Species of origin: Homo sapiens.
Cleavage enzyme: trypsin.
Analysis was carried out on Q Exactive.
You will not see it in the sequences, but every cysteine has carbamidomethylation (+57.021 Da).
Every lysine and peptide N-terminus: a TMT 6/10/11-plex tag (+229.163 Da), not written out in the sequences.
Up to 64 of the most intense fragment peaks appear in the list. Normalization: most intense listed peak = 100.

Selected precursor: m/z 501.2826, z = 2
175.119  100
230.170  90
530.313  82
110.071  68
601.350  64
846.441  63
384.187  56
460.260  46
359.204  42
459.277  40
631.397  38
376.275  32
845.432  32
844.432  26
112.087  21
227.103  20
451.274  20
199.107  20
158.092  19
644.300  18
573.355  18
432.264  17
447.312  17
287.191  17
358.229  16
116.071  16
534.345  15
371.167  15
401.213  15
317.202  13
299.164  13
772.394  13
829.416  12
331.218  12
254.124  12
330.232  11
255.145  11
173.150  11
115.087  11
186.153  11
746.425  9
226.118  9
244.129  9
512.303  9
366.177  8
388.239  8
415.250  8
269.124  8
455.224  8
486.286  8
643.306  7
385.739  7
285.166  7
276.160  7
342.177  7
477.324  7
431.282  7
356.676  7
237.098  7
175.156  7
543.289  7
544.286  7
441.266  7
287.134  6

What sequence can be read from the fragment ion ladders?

A precursor at m/z 501.2826 with charge 2+ means a neutral mass of 1000.551 Da.

y series (read from the C-terminus; start 19.018, water plus a proton):
y1 175.119: +156.101 = R
y3 401.213: +226.094 = a gap, perhaps E + P
y5 543.289: +142.076 = perhaps A + A
End of the y ladder to MH+: 458.27 = a gap, perhaps Q + T, after taking off the terminal +229.16

From a start of one proton (1.007), the b ions read from the N-terminal end:
b1 287.191: +286.184 = G with the terminal +229.16
b2 358.229: +71.038 = A
b3 459.277: +101.048 = T
b4 530.313: +71.036 = A
b5 601.350: +71.037 = A
From the end of the b ladder to the whole peptide (MH+, less water): 382.20 = residues left unassigned

That gives GATAA<gap 226.094>R; these steps do not settle the rest.

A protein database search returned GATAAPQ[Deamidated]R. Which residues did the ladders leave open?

- PQ[Deamidated]: calculated 226.095, observed 226.094
Its calculated mass is 1000.550 Da, and the precursor gives 1000.551.

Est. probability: 98%
Fragment ions: 112.087 immonium R-NH3, 158.092 y1-NH3, 175.119 y1, 226.118 internal-ATA-H2O, 230.170 whole tag, 244.129 internal-ATA, 287.134 y2-NH3, 287.191 b1, 330.232 a2, 358.229 b2, 384.187 y3-NH3, 401.213 y3, 431.282 a3, 441.266 b3-H2O, 455.224 y4-NH3, 459.277 b3, 512.303 b4-H2O, 530.313 b4, 543.289 y5, 573.355 a5, 601.350 b5